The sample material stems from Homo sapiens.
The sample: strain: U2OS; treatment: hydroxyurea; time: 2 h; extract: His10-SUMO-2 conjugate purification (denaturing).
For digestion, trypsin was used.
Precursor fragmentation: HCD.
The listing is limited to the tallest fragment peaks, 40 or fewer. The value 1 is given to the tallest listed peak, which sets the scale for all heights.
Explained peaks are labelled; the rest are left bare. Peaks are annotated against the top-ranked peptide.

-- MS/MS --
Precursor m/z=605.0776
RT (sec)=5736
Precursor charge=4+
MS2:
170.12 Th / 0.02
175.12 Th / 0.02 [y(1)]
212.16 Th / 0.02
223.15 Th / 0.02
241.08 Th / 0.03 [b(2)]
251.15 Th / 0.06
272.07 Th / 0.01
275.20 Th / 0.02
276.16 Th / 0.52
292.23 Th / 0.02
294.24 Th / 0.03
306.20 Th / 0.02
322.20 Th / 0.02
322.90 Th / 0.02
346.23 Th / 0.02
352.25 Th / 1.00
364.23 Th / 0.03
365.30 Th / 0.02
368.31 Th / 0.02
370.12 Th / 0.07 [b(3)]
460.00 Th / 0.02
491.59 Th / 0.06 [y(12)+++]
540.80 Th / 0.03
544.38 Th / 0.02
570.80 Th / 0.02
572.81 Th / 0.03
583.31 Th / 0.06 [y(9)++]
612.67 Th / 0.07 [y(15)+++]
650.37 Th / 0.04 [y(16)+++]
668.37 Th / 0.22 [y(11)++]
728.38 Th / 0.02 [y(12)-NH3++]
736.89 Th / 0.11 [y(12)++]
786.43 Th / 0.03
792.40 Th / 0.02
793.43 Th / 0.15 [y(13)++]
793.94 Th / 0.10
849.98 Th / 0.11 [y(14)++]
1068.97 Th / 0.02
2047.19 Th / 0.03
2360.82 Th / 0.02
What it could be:
1. (pyro)-QEEVLHILHGLGWTLRDYVR [0.90]
Chemical formula: C111H169N31O30
Theoretical neutral mass: 2416.2652 Da
Precursor error: +6.7 ppm
Cleavages seen: 10 of 19
Protein: Zinc finger protein basonuclin-2 (BNC2, Q6ZN30)
Location: 199-218
Observed mass: 2416.281 Da